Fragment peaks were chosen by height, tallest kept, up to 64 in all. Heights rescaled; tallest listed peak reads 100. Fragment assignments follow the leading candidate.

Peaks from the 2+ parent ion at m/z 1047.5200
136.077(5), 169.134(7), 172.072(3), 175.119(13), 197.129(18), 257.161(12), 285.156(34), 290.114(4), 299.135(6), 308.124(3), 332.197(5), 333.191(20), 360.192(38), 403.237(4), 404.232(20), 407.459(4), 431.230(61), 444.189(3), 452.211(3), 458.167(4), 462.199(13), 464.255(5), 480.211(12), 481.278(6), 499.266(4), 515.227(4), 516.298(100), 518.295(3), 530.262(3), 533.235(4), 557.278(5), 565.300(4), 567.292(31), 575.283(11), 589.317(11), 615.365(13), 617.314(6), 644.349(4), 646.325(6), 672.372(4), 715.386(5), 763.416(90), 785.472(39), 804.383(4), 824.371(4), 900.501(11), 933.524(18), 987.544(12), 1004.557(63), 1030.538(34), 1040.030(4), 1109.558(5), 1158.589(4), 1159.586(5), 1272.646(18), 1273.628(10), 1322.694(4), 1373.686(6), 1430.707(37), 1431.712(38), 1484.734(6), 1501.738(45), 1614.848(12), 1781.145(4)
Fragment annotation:
175.119	y1 +R
516.298	y4 +PML
615.365	y5 +V
785.472	y7 +GL
900.501	y8 +N(deam)
1158.589	y11 +GNS
1272.646	y12 +N
1373.686	y13 +T
1430.707	y14 +G
1501.738	y15 +A
1614.848	y16 +I
480.211	b5
499.266	y4-NH3
1484.734	y15-NH3
299.135	b4-H2O
462.199	b5-H2O
575.283	b6-H2O
646.325	b7-H2O
804.383	b9-H2O
452.211	a5
290.114	int(GSY-H2O)
308.124	int(GSY)
136.077	immonium Y
1159.586	y11 isotope
1431.712	y14 isotope
Suggested sequence: ATGSYIAGTNGNSN(deam)GLVPMLR, 99%
Modified residues: deamidation on N14 | Formula: C88H144N26O31S | Monoisotopic mass: 2093.0212 Da | Precursor mass error: +2.0 ppm | Intensity explained: 42% | From protein: Ribonucleoside-diphosphate reductase large subunit (RRM1, P23921) | Observed mass: 2093.025 Da | Order not fixed by the main ion series: A1-Y5, G11-S13, G15-L16, P18-L20

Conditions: Species: Homo sapiens. Experimental condition: strain: HEK293T; material: cells; method: Q Exactive, data-dependent MS/MS. Digestion of the proteins employed trypsin. Frag. method: HCD.